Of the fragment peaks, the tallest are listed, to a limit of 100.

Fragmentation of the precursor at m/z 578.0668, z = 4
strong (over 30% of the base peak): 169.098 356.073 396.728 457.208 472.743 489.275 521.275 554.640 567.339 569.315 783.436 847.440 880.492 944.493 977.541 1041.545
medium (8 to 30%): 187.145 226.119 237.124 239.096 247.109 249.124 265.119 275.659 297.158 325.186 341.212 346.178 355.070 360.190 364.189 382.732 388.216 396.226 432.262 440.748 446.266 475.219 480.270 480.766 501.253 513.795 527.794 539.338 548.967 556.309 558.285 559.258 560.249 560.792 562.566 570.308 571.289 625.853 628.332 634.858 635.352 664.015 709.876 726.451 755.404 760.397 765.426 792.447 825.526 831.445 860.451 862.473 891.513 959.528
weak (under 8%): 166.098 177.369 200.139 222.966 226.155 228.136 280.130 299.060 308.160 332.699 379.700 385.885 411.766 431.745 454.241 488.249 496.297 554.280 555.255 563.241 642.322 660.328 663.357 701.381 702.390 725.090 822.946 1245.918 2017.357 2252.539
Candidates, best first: {"GRPK(cam)APQVYTIPPPKEQM(ox)AK": "50%", "(cam)-GRPKAPQVYTIPPPKEQM(ox)AK": "20%", "something unlisted": "30%"}
The peaks do not settle the modification site.
Annotation (best match): {"y7": 847.440, "y8": 944.493, "y8^2": 472.743, "y9": 1041.545, "y9^2": 521.275, "y11^2": 628.332, "y12^2": 709.876, "b4": 496.297, "b5": 567.339, "b6^2": 332.699, "b7": 792.447, "b7^2": 396.728, "b8": 891.513, "b8^2": 446.266, "b9^2": 527.794, "b10^3": 385.885, "b11^2": 634.858, "y2-18": 200.139, "y7-64": 783.436, "y8-64": 880.492, "y8-64^2": 440.748, "y9-64": 977.541, "y9-64^2": 489.275, "b5-17^2": 275.659, "b7-17^2": 388.216, "b10-18^2": 569.315, "b11-18^2": 625.853, "internal APQ": 297.158, "internal PQV": 325.186, "internal VYT-18": 346.178, "internal VYT": 364.189, "internal APQV": 396.226, "internal PQVY": 488.249}

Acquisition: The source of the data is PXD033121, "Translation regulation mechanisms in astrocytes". The biological source of the sample is Mus musculus. The proteins were cleaved with trypsin. These are HCD spectra acquired on Q Exactive HF.